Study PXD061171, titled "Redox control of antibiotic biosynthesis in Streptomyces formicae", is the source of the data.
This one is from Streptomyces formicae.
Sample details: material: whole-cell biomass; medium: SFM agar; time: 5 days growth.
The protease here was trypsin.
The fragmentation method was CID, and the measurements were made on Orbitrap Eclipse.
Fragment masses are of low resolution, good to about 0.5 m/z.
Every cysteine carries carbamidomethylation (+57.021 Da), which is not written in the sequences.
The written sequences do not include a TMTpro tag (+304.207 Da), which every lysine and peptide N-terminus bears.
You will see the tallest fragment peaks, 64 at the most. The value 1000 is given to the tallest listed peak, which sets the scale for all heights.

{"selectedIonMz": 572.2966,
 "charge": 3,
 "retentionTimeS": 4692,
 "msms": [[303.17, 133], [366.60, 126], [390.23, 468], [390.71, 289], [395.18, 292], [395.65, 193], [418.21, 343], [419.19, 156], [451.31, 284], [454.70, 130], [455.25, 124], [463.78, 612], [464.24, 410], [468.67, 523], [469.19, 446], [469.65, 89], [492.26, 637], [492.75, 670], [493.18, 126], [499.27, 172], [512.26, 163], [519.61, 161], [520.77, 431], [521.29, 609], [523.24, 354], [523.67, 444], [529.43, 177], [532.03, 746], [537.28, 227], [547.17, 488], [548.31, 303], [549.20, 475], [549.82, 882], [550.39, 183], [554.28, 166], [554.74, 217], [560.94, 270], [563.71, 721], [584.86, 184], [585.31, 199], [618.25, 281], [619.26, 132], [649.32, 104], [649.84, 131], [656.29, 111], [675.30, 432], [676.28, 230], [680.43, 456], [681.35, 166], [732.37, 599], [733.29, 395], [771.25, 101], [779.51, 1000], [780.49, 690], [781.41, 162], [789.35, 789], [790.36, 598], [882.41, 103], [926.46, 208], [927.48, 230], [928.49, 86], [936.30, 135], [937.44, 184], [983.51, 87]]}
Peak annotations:
* 303.17 = y2 +QR
* 418.21 = y3 +D
* 547.17 = y4 +E
* 618.25 = y5 +A
* 675.30 = y6 +G
* 732.37 = y7 +G
* 366.60 = y7++
* 789.35 = y8 +G
* 395.18 = y8++
* 468.67 = y9++ +F
* 680.43 = b3 +FVE
* 779.51 = b4 +V
* 926.46 = b5 +F
* 983.51 = b6 +G
* 492.75 = b6++
* 520.77 = b7++ +G
* 549.20 = b8++ +G
* 585.31 = b9++ +A
* 649.84 = b10++ +E
* 619.26 = y5 isotope
* 676.28 = y6 isotope
* 681.35 = b3 isotope
Candidates, best first:
1. FVEVFGGGAEDQR (99%)
Mass error: +1.9 ppm | Explained intensity: 39% | Cleavages seen: 9 of 12 | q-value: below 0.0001 | From protein: Serine phosphatase RsbU, regulator of sigma subunit (KY5_5192, A0A291QEI0) | Species: Streptomyces formicae | Observed mass: 1713.868 Da | Order taken from the database: F1-E3, Q12-R13